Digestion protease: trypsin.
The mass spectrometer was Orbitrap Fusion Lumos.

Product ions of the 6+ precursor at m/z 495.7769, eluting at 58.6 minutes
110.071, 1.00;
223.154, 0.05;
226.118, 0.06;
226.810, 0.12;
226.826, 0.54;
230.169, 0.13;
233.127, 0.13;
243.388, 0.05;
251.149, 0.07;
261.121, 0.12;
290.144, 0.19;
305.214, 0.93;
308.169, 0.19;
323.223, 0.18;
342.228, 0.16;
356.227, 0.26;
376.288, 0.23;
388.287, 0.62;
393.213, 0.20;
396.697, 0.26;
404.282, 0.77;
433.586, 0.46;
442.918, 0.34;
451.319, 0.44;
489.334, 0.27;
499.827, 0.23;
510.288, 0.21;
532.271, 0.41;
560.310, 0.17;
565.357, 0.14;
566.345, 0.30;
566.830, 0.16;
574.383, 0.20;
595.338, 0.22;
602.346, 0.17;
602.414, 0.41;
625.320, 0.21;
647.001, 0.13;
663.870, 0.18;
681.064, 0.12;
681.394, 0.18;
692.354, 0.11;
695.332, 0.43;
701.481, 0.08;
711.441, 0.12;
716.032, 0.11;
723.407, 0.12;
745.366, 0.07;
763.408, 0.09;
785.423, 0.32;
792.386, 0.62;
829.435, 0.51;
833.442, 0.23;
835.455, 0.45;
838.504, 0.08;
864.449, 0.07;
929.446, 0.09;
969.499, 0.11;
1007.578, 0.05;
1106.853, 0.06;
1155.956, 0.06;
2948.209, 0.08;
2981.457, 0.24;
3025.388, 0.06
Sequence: [TMTpro]-VIGHLAHGNLEYK[TMTpro]HPYLEDR
Confidence: 0.99
Modified residues: a TMTpro tag on the N-terminus and a TMTpro tag on K13
Calculated monoisotopic mass: 2968.6169 Da
Explained intensity: 43%
Bonds covered: 13 of 19
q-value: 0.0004
Measured neutral mass: 2968.618 Da
Order not fixed by the main ion series: I2-G3, G8-N9, L10-E11, Y12-K13, L17-E18, D19-R20
Explained peaks:
m/z 290.144: y2 +DR
m/z 532.271: y4 +LE
m/z 695.332: y5 +Y
m/z 792.386: y6 +P
m/z 396.697: y6++
m/z 929.446: y7 +H
m/z 969.499: y13++
m/z 692.354: y14+++ +H
m/z 716.032: y15+++ +A
m/z 404.282: b1 +[TMTpro]-V
m/z 574.383: b3 +IG
m/z 711.441: b4 +H
m/z 356.227: b4++
m/z 602.346: b9++
m/z 723.407: b11++ +LE
m/z 681.064: b13+++ +YK[TMTpro]
m/z 376.288: a1
m/z 308.169: int. IGH
m/z 110.071: imm(H)
m/z 305.214: cleaved tag
m/z 681.394: b13+++ isotope